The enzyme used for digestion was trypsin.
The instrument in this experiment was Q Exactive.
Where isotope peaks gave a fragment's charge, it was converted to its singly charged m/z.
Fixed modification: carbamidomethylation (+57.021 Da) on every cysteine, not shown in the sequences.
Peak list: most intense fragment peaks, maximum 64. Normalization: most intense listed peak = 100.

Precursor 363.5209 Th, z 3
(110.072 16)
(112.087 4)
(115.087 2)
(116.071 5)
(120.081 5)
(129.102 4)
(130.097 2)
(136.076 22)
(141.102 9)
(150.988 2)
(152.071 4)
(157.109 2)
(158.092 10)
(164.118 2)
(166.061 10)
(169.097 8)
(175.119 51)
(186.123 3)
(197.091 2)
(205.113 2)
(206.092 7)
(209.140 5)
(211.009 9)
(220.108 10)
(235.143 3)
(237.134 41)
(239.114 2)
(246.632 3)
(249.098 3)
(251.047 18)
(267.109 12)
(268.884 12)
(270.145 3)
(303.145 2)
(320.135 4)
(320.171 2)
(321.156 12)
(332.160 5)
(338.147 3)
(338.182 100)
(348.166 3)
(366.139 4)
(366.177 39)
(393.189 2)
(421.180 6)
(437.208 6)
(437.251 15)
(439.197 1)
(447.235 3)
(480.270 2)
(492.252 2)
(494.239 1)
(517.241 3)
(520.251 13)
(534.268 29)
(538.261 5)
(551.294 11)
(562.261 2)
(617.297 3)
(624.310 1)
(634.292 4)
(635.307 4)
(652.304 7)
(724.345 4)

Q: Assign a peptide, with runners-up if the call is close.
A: VHEATNVYR (99%)

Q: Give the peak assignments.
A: 110.072 [H immonium] | 112.087 [R-NH3 immonium] | 136.076 [Y immonium] | 157.109 [y1-H2O] | 158.092 [y1-NH3] | 175.119 [y1] | 209.140 [a2] | 237.134 [b2] | 239.114 [HE-CO internal] | 249.098 [HE-H2O internal] | 267.109 [HE internal] | 320.135 [HEA-H2O internal] | 320.171 [y2-H2O] | 321.156 [y2-NH3] | 338.147 [HEA internal] | 338.182 [y2] | 348.166 [b3-H2O] | 366.177 [b3] | 437.251 [y3] | 520.251 [b5-H2O] | 534.268 [y4-NH3] | 538.261 [b5] | 551.294 [y4] | 624.310 [a6] | 634.292 [b6-H2O] | 652.304 [b6]

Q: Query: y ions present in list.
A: y1, y2, y3 and y4.

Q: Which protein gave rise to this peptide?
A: Sulfate adenylyltransferase (sat, Q31RJ2), residues 129 to 137.

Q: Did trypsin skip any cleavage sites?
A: No, none.

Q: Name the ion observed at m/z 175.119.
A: Peak at m/z 175.119, assigned y1: the last residue (R), charge 1+.